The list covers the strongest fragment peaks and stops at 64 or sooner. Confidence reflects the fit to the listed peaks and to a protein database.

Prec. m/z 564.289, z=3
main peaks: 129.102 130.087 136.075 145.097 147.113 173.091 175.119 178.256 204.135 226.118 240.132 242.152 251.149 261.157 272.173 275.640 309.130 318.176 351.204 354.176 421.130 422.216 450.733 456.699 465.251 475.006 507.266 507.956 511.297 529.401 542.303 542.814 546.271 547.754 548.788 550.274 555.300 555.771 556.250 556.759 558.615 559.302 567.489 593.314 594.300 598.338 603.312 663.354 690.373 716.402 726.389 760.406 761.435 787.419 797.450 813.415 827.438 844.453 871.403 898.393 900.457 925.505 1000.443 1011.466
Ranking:
#1 [Carbamyl]-QHLQIQSSQSHLNK - probable
PTMs: carbamylation on the N-terminus
Calculated mass: 1689.8547 Da
Protein's organism: Mus musculus
Precursor neutral mass: 1689.845 Da
Explained peaks: 129.102 -> y1-H2O | 130.087 -> y1-NH3 | 147.113 -> y1 | 261.157 -> y2 | 275.640 -> b4++ | 309.130 -> b2 | 422.216 -> b3 | 450.733 -> y8++ | 511.297 -> y4 | 550.274 -> b4 | 558.615 -> parent-NH3+++ | 598.338 -> y5 | 663.354 -> b5 | 726.389 -> y6 | 760.406 -> y13++ | 813.415 -> y7 | 900.457 -> y8

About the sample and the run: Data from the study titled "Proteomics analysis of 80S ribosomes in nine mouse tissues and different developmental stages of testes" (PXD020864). The sample material stems from Mus musculus. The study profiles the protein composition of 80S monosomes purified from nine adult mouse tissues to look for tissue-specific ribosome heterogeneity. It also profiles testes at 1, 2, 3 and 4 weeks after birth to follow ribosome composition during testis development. Protein cleavage by trypsin. Fragmentation by HCD; spectra measured on Orbitrap Fusion Lumos.